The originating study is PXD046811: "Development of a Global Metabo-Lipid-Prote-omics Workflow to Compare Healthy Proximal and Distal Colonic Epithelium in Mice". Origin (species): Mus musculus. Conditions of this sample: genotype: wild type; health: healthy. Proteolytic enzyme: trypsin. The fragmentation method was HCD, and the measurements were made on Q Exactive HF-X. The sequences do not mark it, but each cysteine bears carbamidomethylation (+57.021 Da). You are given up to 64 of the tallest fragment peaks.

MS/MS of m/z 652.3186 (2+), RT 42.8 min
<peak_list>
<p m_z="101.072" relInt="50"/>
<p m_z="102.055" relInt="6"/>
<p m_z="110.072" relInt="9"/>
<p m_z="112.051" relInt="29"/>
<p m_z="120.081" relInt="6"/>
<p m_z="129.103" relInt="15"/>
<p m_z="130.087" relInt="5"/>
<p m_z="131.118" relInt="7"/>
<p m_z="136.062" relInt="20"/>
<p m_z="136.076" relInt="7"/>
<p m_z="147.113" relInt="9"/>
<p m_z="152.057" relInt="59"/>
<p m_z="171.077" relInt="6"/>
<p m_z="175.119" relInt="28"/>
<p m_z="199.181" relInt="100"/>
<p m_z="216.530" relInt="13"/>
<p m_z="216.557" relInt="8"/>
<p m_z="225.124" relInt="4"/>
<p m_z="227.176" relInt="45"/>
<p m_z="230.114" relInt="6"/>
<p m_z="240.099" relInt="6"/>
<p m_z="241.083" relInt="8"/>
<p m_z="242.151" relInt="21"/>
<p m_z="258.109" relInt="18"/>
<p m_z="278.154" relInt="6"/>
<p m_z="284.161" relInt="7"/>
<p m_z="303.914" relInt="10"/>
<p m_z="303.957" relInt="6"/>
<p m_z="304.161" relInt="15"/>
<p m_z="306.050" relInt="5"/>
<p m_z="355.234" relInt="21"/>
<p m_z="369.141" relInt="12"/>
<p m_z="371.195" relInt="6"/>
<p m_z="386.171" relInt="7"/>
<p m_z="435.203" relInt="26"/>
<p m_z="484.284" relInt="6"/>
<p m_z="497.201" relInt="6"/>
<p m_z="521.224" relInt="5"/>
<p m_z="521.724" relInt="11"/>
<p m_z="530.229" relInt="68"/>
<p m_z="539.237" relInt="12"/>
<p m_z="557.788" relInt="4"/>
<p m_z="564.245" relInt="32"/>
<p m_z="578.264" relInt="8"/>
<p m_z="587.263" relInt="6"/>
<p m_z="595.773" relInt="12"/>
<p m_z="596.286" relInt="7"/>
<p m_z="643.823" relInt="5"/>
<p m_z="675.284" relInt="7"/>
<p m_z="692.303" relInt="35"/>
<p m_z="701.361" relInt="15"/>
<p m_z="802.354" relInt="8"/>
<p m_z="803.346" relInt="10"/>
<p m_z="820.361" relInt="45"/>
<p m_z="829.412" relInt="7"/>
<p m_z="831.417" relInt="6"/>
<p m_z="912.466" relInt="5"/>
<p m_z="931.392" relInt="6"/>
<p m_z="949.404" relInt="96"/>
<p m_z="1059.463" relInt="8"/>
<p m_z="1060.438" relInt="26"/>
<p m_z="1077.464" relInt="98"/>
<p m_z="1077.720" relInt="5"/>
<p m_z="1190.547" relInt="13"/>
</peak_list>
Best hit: ILQEQQEMER
Match probability: 0.99
Modifications: none
Calculated monoisotopic mass: 1302.6238 Da
Matched intensity: 69%
Backbone bonds with an ion: 9 of 9
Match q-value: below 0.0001
From protein: Harmonin (Ush1c, Q9ES64)
Location: 330-339
Species: Mus musculus
Neutral mass: 1302.623 Da
Order not shown by the fragments: none
Identified fragments: 175.12 y1, 304.16 y2, 435.20 y3, 564.25 y4, 692.30 y5, 820.36 y6, 949.40 y7, 1077.46 y8, 539.24 y8 2+, 1190.55 y9, 595.77 y9 2+, 227.18 b2, 355.23 b3, 675.28 y5-NH3, 802.35 y6-H2O, 931.39 y7-H2O, 1060.44 y8-NH3, 530.23 y8-H2O 2+, 587.26 y9-NH3 2+, 199.18 a2, 230.11 internal QE-CO, 240.10 internal QE-H2O, 242.15 internal LQ, 258.11 internal QE, 371.20 internal LQE, 101.07 immonium Q, 102.06 immonium E